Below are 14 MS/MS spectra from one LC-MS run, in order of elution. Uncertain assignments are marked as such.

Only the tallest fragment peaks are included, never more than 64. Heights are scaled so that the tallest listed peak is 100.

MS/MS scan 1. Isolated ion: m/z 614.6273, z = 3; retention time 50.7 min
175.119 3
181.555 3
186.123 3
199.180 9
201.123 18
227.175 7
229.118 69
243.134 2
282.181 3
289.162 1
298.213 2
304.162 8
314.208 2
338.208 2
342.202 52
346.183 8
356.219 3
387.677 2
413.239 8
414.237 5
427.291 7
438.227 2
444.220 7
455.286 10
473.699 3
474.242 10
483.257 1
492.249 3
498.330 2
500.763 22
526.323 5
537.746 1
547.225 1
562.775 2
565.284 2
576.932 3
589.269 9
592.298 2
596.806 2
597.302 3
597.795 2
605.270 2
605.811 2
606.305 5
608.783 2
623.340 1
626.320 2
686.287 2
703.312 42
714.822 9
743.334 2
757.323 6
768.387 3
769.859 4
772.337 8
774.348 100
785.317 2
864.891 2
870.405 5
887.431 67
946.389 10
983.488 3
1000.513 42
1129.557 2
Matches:
1. IK(+57.02)DPDAAKPEDWDER: speculative, 35%
Fragment matches: 946.39 y7 | 714.82 y12^2 | 772.34 y13^2 | 304.16 y2 | 414.24 b3 | 769.86 b13^2 | 473.70 y7^2 | 768.39 b7 | 282.18 b2-17 | 576.93 y14^3 | 175.12 y1 | 608.78 y10^2 | 864.89 y14^2 | 626.32 b5 | 605.27 y4 | 537.75 y8^2

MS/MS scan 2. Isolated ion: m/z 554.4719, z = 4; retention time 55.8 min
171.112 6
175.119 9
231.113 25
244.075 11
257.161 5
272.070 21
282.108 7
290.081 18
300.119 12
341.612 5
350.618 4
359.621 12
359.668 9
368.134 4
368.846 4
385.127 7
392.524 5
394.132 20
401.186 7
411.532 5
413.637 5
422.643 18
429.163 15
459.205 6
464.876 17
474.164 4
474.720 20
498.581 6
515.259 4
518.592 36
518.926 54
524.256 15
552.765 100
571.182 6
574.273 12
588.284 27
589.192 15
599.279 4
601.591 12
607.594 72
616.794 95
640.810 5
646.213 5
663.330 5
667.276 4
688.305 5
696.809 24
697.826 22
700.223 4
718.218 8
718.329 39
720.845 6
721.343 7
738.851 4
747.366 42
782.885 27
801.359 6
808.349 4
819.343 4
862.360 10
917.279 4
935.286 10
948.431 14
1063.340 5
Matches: unidentified

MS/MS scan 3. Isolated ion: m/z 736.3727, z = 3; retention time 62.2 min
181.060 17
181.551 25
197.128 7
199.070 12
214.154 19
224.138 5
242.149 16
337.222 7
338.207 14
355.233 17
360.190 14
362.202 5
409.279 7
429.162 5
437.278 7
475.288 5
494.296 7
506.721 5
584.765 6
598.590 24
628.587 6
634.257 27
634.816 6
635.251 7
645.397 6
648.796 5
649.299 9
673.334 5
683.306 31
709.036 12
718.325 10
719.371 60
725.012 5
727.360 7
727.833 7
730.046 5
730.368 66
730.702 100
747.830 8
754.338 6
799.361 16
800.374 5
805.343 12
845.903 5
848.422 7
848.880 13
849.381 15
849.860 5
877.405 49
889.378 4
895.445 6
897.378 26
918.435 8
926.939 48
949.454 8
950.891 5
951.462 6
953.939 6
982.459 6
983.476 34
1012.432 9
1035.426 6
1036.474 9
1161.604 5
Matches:
1. QLIVGVNK(+57.02)M(+15.99)DSTEPPYSQK: tentative, 50%
2. QLIVGVNKM(+15.99)D(+57.02)STEPPYSQK: speculative, 20%
Fragment matches, assuming the first: 730.70 precursor-17^3 | 730.37 precursor-18^3 | 719.37 y6 | 877.41 y15^2 | 926.94 y16^2 | 983.48 y17^2 | 214.15 a2 | 355.23 b3 | 242.15 b2 | 799.36 y13^2 | 338.21 b3-17 | 360.19 y6^2 | 918.44 y16-17^2 | 949.45 y8 | 494.30 b5-17 | 848.42 y7 | 437.28 b4-17 | 337.22 b3-18 | 224.14 b2-18 | 362.20 y3

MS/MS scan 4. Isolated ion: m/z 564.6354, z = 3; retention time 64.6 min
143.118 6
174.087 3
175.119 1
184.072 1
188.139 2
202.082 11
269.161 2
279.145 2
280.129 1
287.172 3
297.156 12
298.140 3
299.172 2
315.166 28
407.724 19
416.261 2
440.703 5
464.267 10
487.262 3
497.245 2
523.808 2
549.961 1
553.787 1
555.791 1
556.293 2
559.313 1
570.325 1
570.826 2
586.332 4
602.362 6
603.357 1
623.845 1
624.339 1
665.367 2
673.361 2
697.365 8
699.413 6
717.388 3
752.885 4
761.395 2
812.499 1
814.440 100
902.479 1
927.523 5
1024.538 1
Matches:
1. (+57.02)-LQM(+15.99)EAPHIIVGTPGR: good, 85%
From protein: Eukaryotic initiation factor 4A-I (Eif4a1, P60843)
Taxon: Mus musculus
Stretches of unproven order: E4-A5, P6-H7, G11-G14
Fragment matches: 697.37 y13^2 | 143.12 a1 | 699.41 y7 | 440.70 b7^2 | 586.33 y6 | 752.89 y14-17^2 | 487.26 y5 | 299.17 b2 | 497.25 b8^2 | 761.40 y14^2 | 523.81 y10^2 | 665.37 y13-64^2 | 812.50 y8 | 553.79 b9^2 | 623.85 y12^2 | 175.12 y1

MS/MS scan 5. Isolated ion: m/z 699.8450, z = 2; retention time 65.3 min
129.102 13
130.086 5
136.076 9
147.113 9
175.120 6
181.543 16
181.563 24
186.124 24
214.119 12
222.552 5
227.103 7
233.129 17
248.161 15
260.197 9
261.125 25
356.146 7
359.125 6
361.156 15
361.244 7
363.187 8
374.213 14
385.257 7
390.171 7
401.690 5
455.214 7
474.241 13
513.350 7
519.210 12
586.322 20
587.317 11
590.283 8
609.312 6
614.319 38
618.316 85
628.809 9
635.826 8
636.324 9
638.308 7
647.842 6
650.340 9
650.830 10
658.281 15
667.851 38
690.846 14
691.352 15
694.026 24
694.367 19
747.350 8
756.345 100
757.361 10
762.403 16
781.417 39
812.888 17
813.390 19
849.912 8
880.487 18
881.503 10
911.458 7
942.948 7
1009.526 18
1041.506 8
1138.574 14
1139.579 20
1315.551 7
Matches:
1. YPEEVSSM(+15.99)VLTK: firm, 99%
From protein: Heat shock cognate 71 kDa protein (Hspa8, P63017)
Taxon: Mus musculus
Stretches of unproven order: S6-V9
Fragment matches: 618.32 y11^2 | 781.42 y7 | 667.85 precursor-64^2 | 261.13 b2 | 1009.53 y9 | 880.49 y8 | 233.13 a2 | 691.35 precursor-18^2 isotope | 248.16 y2 | 690.85 precursor-18^2 | 1138.57 y10 | 129.10 y1-18 | 519.21 b4 | 136.08 immonium Y | 147.11 y1 | 356.15 PEE internal | 361.24 y3 | 455.21 PEEV internal | 390.17 b3 | 609.31 y11-18^2 | 130.09 y1-17

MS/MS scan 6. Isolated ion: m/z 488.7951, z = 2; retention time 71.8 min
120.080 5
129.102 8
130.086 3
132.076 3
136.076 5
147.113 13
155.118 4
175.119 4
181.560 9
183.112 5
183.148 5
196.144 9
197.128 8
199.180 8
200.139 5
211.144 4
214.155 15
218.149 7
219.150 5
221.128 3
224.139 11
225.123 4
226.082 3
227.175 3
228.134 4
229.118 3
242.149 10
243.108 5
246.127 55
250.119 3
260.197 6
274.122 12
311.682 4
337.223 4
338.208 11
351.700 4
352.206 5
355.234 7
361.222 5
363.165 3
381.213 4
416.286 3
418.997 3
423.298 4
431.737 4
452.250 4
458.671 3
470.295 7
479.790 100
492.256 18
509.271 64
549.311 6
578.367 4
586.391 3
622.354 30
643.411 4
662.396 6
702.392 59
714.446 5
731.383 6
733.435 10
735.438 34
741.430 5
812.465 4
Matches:
1. QLLIGAYAK: firm, 99%
From protein: T-complex protein 1 subunit eta (Cct7, P80313)
Taxon: Mus musculus
Stretches of unproven order: Q1-L2
Fragment matches: 479.79 precursor-18^2 | 509.27 y5 | 735.44 y7 | 622.35 y6 | 214.16 a2 | 147.11 y1 | 224.14 b2-18 | 338.21 b3-17 | 242.15 b2 | 199.18 LL-28 internal | 129.10 y1-18 | 218.15 y2 | 355.23 b3 | 200.14 y2-18 | 136.08 immonium Y | 741.43 b7-18 | 225.12 b2-17 | 452.25 y4 | 381.21 y3 | 337.22 b3-18 | 311.68 y6^2 | 812.47 b8-18 | 578.37 b6-18 | 130.09 y1-17 | 227.18 LL internal | 363.17 GAYA internal

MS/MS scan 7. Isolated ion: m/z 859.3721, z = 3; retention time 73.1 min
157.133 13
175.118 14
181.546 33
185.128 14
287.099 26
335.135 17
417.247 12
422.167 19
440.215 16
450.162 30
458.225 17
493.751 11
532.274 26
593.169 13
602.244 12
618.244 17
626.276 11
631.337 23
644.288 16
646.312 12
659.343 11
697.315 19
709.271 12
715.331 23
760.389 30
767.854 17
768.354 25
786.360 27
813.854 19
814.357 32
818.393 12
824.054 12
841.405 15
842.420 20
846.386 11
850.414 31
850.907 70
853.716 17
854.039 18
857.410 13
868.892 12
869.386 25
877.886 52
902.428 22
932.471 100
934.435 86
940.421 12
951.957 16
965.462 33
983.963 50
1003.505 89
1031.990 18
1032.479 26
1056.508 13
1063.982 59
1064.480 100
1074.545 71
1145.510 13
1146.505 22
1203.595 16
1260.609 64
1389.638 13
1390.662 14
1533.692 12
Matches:
1. N(+0.98)GNYC(+57.02)VLQM(+15.99)DQSYKPDENEVR: fair, 80%
2. NGN(+0.98)YC(+57.02)VLQM(+15.99)DQSYKPDENEVR: speculative, 10%
From protein: Bifunctional purine biosynthesis protein ATIC (Atic, Q9CWJ9)
Taxon: Mus musculus
Fragment matches, assuming the first: 1064.48 y17^2 isotope | 934.44 y15^2 | 1063.98 y17^2 | 877.89 y14^2 | 983.96 y16^2 | 814.36 y13^2 isotope | 450.16 b4 | 287.10 b3 | 869.39 y14-17^2 | 902.43 y15-64^2 | 813.85 y13^2 | 422.17 a4 | 335.14 GNY internal | 175.12 y1 | 1145.51 y18^2 | 593.17 b5-17 | 709.27 b6 | 868.89 y14-18^2 | 646.31 y5 | 493.75 y8^2

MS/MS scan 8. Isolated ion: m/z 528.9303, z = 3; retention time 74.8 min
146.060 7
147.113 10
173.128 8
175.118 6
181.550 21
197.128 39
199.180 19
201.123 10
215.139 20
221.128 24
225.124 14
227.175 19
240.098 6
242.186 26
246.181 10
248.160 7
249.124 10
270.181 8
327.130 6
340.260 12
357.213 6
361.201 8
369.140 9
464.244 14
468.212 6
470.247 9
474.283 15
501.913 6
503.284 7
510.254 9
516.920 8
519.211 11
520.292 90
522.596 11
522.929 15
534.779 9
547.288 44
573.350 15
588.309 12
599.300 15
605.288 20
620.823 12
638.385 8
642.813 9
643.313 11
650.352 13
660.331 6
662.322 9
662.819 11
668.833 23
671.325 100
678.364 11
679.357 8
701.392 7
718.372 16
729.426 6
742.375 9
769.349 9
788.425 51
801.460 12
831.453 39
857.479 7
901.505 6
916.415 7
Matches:
1. EIGSERDFFQEVK picked at isotope +1: firm, 99%
From protein: Thioredoxin domain-containing protein 9 (Txndc9, Q9CQ79)
Taxon: Mus musculus
Stretches of unproven order: E1-I2, R6-F8
Fragment matches: 671.33 y11^2 | 605.29 b10^2 | 215.14 a2 | 522.93 precursor-17^3 | 599.30 y9^2 | 225.12 b2-18 | 650.35 y5 | 643.31 y10^2 isotope | 522.60 precursor-18^3 | 662.82 y11-17^2 | 147.11 y1 | 246.18 y2 | 769.35 b7-18 | 642.81 y10^2 | 662.32 y11-18^2 | 534.78 y8^2 | 916.42 b8-18 | 503.28 y4 | 357.21 y3-18

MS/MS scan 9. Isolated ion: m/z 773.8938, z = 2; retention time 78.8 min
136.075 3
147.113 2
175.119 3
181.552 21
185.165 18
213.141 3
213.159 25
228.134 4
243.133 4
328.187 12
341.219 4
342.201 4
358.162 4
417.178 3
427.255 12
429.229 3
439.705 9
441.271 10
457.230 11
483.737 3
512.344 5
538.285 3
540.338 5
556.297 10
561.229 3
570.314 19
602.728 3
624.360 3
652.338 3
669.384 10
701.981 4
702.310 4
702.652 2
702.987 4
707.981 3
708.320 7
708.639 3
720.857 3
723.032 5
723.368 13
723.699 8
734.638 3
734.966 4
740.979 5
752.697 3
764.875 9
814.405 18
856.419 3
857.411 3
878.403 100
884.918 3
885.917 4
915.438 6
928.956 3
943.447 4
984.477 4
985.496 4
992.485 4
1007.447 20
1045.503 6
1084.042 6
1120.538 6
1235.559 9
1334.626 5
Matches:
1. VLVDLEPGTM(+15.99)DSVR: tentative, 45%
2. VLVDLEP(+15.99)GTMDSVR: tentative, 45%
Fragment matches, assuming the first: 878.40 y8 | 213.16 b2 | 1007.45 y9 | 185.17 a2 | 814.41 y8-64 | 328.19 LVD internal | 427.26 b4 | 457.23 VDLE internal | 441.27 LVDL internal | 669.38 b6 | 1235.56 y11 | 439.71 y8^2 | 1120.54 y10 | 540.34 b5 | 1334.63 y12 | 512.34 a5 | 243.13 LE internal | 943.45 y9-64 | 358.16 DLE internal | 175.12 y1

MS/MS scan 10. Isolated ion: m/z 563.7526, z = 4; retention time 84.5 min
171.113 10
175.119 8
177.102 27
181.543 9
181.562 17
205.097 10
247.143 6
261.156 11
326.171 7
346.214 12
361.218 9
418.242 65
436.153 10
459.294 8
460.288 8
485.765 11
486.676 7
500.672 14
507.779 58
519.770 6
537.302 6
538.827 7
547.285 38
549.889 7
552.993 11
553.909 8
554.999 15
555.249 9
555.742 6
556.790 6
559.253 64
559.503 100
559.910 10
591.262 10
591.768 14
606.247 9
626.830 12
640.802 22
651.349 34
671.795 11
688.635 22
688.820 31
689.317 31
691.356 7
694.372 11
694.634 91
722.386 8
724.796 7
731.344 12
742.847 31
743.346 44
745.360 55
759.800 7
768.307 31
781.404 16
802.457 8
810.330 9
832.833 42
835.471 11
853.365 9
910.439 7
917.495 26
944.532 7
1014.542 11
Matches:
1. GLSEDTTEETLKESFEGSVR with a calcium ion in place of two protons (+37.947 Da) (unlocalised): tentative, 40%
Fragment matches: 559.50 precursor-17^4 | 694.63 y18^3 | 418.24 y4 | 559.25 precursor-18^4 | 547.29 y5 | 626.83 y11^2 | 671.80 b12^2 | 171.11 b2 | 361.22 y3 | 853.37 b15^2 | 175.12 y1 | 910.44 y8 | 691.36 y12^2 | 519.77 y9^2

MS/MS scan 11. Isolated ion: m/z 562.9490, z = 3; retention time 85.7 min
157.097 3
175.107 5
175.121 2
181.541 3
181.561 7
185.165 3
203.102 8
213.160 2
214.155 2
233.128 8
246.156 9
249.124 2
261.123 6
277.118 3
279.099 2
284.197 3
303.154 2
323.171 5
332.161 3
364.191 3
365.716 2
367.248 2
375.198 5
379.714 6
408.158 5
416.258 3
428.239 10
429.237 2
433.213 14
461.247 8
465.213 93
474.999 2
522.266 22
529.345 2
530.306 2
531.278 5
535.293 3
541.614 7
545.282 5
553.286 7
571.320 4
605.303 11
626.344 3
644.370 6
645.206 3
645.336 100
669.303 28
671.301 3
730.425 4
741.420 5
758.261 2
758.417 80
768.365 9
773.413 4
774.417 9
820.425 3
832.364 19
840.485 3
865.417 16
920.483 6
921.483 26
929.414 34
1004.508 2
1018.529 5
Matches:
1. RPLYDIPYM(+15.99)FEAR: firm, 99%
From protein: Staphylococcal nuclease domain-containing protein 1 (Snd1, Q78PY7)
Taxon: Mus musculus
Stretches of unproven order: R1-L3
Fragment matches: 645.34 b5 | 465.21 y7^2 | 758.42 b6 | 929.41 y7 | 669.30 y5 | 522.27 y4 | 832.36 y6 | 865.42 y7-64 | 433.21 y7-64^2 | 605.30 y5-64 | 428.24 b7^2 | 768.37 y6-64 | 246.16 y2 | 233.13 PY-28 internal | 541.61 precursor-64^3 | 261.12 PY internal | 379.71 b6^2 | 408.16 PYM(+15.99) internal | 323.17 b5^2 | 375.20 y3 | 1018.53 b8 | 730.43 a6 | 277.12 FE internal | 175.12 y1 | 367.25 b3 | 249.12 FE-28 internal | 530.31 b4 | 279.10 YD internal

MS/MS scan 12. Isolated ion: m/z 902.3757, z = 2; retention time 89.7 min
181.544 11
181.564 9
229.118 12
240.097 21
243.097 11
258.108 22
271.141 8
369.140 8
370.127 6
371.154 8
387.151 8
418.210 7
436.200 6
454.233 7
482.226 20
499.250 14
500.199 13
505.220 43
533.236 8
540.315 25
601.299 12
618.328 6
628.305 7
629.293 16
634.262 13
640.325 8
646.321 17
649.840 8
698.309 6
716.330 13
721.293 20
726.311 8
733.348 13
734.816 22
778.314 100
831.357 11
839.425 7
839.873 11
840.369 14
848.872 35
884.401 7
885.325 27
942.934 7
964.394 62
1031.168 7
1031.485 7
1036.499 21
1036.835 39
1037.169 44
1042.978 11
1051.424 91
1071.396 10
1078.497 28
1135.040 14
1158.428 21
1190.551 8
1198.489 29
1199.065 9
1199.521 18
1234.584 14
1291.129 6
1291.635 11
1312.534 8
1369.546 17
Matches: unassigned

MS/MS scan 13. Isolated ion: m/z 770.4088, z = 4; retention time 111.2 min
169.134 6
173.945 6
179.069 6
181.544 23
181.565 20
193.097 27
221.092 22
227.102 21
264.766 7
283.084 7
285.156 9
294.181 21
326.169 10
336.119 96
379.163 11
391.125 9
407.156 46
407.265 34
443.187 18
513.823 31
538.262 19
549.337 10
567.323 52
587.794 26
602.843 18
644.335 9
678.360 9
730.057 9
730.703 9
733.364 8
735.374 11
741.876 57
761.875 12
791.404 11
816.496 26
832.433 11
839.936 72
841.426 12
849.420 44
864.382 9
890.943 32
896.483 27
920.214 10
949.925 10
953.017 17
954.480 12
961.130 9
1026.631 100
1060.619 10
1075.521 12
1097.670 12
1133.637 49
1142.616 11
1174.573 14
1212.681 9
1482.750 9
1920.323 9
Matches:
1. H(+57.02)IADLAGNPEVILPVPAFNVINGGSHAGNK: speculative, 20%
2. HIAD(+57.02)LAGNPEVILPVPAFNVINGGSHAGNK: speculative, 10%
Fragment matches, assuming the first: 839.94 y17^2 | 741.88 y15^2 | 849.42 b8 | 407.27 LPVP internal | 896.48 y18^2 | 587.79 b11^2 | 294.18 PVP internal | 538.26 b10^2 | 953.02 y19^2 | 1174.57 b11 | 954.48 y10 | 1075.52 b10 | 735.37 b7 | 791.40 y16^2 | 326.17 PEV internal | 644.34 b12^2 | 678.36 b6 | 285.16 ING internal | 1482.75 y15 | 733.36 y15-17^2

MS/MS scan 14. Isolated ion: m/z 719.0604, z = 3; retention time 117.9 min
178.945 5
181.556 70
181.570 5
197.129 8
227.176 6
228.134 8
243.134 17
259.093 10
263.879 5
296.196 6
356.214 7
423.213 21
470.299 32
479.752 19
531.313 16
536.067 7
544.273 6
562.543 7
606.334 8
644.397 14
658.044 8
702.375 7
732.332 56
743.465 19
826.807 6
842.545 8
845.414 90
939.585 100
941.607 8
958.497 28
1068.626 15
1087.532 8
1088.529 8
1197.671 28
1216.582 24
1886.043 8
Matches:
1. H(+57.02)PDEPVLLEEPVVLALAEK: speculative, 25%
2. HPDE(+57.02)PVLLEEPVVLALAEK: speculative, 15%
3. HPD(+57.02)EPVLLEEPVVLALAEK: speculative, 15%
4. (+57.02)-HPDEPVLLEEPVVLALAEK: speculative, 10%
Fragment matches, assuming the first: 939.59 y9 | 845.41 b7 | 732.33 b6 | 470.30 y9^2 | 1197.67 y11 | 958.50 b8 | 1216.58 b10 | 423.21 b7^2 | 743.47 y7 | 479.75 b8^2 | 243.13 LE internal | 531.31 y5 | 1068.63 y10 | 644.40 y6 | 259.09 EE internal | 1088.53 b9 isotope | 1087.53 b9 | 197.13 PV internal | 356.21 LLE internal | 544.27 b9^2 | 296.20 PVV internal | 227.18 LL internal

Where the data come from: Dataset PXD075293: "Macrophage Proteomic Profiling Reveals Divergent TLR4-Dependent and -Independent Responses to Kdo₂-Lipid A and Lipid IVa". In terms of species, the sample is from Mus musculus. Recorded for this sample: strain: immortalized bone-marrow-derived macrophages (iBMDM); material: cells; genotype: wild type; treatment: Pam3CSK4 priming then transfected Kdo2-lipid A (double stimulation); time: 6 h priming then 24 h transfection. Proteins were cut into peptides with trypsin. Spectra were acquired by HCD fragmentation; the instrument was LTQ Orbitrap Elite.